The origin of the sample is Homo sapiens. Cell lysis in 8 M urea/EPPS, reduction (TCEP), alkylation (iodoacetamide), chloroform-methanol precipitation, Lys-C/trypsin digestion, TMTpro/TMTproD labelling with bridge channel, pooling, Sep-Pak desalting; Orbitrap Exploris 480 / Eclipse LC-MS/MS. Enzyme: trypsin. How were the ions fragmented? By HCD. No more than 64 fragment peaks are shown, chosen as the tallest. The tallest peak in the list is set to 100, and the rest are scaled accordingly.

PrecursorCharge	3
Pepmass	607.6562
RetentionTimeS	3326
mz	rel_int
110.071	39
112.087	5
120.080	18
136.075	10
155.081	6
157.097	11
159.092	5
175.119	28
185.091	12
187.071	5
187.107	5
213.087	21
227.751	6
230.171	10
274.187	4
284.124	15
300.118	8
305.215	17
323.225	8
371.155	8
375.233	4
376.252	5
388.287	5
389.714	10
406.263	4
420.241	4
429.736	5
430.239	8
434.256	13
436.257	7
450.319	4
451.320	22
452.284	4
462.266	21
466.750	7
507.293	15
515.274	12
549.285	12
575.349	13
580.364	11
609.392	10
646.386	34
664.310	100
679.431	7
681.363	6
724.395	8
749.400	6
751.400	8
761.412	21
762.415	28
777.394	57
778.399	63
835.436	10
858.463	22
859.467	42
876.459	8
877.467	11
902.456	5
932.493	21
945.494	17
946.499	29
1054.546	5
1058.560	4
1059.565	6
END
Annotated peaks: 175.119 (y1), 274.187 (y2), 375.233 (y3), 462.266 (y4), 575.349 (y5), 646.386 (y6), 761.412 (y7), 858.463 (y8), 429.736 (y8++), 945.494 (y9), 434.256 (b1), 549.285 (b2), 664.310 (b3), 777.394 (b4), 876.459 (b5), 406.263 (a1), 749.400 (a4), 284.124 (internal PDA), 300.118 (internal SPD), 371.155 (internal SPDA), 112.087 (imm. R-NH3), 305.215 (tag ion)
Peptide: [+304.2071]-EDDLVSPDALSTVR, 0.99
Precursor mass error: -1.1 ppm | Share of listed intensity explained: 44% | Backbone bonds with an ion: 13 of 13 | Protein match: Paladin (PALD1, Q9ULE6) | Residues: 486-499 | Organism: Homo sapiens